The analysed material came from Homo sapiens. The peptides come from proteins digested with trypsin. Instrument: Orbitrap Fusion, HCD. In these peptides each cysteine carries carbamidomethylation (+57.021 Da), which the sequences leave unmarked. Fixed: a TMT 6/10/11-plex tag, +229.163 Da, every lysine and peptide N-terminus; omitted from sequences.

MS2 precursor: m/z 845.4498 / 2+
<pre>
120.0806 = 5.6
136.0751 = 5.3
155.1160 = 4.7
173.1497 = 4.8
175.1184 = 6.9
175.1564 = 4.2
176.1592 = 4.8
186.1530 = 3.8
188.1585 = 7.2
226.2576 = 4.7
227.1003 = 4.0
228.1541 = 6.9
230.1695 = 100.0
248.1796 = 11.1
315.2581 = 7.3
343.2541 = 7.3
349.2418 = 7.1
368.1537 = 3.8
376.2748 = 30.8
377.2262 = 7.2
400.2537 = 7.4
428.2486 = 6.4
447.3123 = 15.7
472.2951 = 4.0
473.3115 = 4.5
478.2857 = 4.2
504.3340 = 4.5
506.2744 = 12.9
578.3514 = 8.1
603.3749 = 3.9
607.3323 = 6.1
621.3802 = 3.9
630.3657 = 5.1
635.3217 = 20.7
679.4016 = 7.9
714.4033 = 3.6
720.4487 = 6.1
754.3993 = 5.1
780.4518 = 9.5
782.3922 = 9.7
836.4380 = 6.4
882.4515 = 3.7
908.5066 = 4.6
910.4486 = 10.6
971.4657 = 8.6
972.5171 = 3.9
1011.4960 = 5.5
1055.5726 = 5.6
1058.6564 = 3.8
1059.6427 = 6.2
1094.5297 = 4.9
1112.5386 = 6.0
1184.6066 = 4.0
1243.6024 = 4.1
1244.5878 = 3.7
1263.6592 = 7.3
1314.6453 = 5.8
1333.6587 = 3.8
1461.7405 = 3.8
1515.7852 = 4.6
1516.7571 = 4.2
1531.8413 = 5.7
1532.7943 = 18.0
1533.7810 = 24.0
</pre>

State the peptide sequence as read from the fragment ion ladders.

Neutral precursor mass: 1688.885 Da, from m/z 845.4498 at charge 2+.

For the y series, read from the C-terminus and start from water plus a proton (19.018):
y1 376.2748: +357.2570 = K(+229.16)
y2 447.3123: +71.0375 = A
y3 578.3514: +131.0391 = M
y4 679.4016: +101.0502 = T
y5 780.4518: +101.0502 = T
y6 908.5066: +128.0548 = Q
y7 1055.5726: +147.0660 = F
y8 1184.6066: +129.0340 = E
Interval from the last y ion to the full peptide (MH+): 505.29 = a gap consistent with E + F, after taking off the terminal +229.16

The b-ion series, read from the N-terminus, with a start of 1.007 (one proton):
b2 506.2744: +505.2671 = a gap consistent with E + F, after taking off the terminal +229.16
b3 635.3217: +129.0473 = E
b4 782.3922: +147.0705 = F
b5 910.4486: +128.0564 = Q
b6 1011.4960: +101.0474 = T
b7 1112.5386: +101.0426 = T
Going from the last b ion to the whole peptide (MH+ minus water): 559.34 = a gap that this step does not resolve

Reading, N- to C-terminus: [505.2671]EFQTTMAK (unresolved stretches are given as masses).

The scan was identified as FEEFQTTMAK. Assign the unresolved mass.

[TMT6plex]-FE weighs 505.274, for the gap of 505.2671.
The whole peptide comes to 1688.885 Da, against 1688.885 measured.

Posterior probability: 0.99
Ions assigned: [(120.0806, "immonium F"), (230.1695, "whole tag"), (349.2418, "a1"), (376.2748, "y1"), (447.3123, "y2"), (478.2857, "a2"), (506.2744, "b2"), (578.3514, "y3"), (607.3323, "a3"), (635.3217, "b3"), (679.4016, "y4"), (754.3993, "a4"), (780.4518, "y5"), (782.3922, "b4"), (836.4380, "precursor-H2O^2"), (882.4515, "a5"), (908.5066, "y6"), (910.4486, "b5"), (1011.4960, "b6"), (1055.5726, "y7"), (1094.5297, "b7-H2O"), (1112.5386, "b7"), (1184.6066, "y8")]